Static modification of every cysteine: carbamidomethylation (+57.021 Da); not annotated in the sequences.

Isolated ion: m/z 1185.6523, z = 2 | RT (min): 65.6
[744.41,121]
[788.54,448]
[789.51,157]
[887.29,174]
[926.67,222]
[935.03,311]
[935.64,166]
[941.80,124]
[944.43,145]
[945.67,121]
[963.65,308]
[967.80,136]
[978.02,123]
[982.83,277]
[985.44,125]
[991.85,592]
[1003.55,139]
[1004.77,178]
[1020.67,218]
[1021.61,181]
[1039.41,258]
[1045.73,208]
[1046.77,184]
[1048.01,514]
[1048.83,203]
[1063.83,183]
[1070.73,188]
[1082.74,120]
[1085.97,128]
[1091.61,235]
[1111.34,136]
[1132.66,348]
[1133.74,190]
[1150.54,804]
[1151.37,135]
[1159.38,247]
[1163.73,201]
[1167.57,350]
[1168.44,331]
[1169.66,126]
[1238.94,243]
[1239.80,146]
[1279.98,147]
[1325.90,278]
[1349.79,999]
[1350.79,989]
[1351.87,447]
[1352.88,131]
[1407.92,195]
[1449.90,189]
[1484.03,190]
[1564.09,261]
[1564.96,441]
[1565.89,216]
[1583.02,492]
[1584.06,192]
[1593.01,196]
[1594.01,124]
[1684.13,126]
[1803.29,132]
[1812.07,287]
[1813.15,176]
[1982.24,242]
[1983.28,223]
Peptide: VIAIGNPLGQQFSGTVTQGIISGL
ID confidence: strong, 90%
Theoretical neutral mass: 2369.2955 Da
Error: -2.3 ppm
Matched intensity: 37%
Explained peaks: {"1583.02": "b16", "788.54": "y8", "1564.96": "b16-H2O", "1132.66": "y12", "963.65": "b10", "1812.07": "b18", "1325.90": "b13", "1238.94": "b12", "1982.24": "b20", "1091.61": "b11", "1983.28": "b20 isotope", "1045.73": "y11", "1593.01": "y16", "1407.92": "y14", "1584.06": "b16 isotope", "1484.03": "b15", "1133.74": "y12 isotope", "1063.83": "a11", "1813.15": "b18 isotope", "935.64": "a10", "789.51": "y8 isotope", "1279.98": "y13", "1239.80": "b12 isotope", "1803.29": "y18", "1684.13": "b17", "1594.01": "y16 isotope"}

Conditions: The sample originates from Bacillus subtilis subsp. subtilis str. 168. Recorded for this sample: strain: 168 trp+; material: cells (intracellular proteins); extract: Lys-C digest; method: LTQ Orbitrap Elite, CID. Fragmentation was done with CID. Expect fragment mass errors of up to 0.5 m/z.